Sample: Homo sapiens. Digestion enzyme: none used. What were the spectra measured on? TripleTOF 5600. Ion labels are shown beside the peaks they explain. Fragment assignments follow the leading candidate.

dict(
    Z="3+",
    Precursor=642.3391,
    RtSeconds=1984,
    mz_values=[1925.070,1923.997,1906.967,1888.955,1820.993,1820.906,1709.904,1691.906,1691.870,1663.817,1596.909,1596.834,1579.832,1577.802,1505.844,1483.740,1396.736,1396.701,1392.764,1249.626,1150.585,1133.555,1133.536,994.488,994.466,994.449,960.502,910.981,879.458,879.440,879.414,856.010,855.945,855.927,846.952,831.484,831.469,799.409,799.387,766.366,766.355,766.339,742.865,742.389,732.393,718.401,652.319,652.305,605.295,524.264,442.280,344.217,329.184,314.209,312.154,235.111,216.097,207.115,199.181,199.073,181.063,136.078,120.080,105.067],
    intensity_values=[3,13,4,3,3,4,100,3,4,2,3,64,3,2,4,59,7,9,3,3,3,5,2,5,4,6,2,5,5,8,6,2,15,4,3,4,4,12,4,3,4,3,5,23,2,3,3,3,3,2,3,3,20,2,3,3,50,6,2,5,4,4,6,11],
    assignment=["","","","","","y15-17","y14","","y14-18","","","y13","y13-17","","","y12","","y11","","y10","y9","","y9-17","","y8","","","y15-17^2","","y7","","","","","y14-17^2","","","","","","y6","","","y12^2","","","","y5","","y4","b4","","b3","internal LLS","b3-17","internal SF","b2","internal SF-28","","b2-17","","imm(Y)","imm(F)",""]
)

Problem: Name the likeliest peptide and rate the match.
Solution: SQLLSFVRDLNQYRAD (99%)

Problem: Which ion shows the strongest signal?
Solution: The identity of the m/z 1709.904 peak is y14: the last 14 residues (LLSFVRDLNQYRAD), charge 1+.

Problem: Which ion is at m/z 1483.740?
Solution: Peak m/z 1483.740 -> y12: the last 12 residues (SFVRDLNQYRAD), charge 1+.

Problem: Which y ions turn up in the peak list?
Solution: y4, y5, y6, y7, y8, y9, y10, y11, y12, y13 and y14.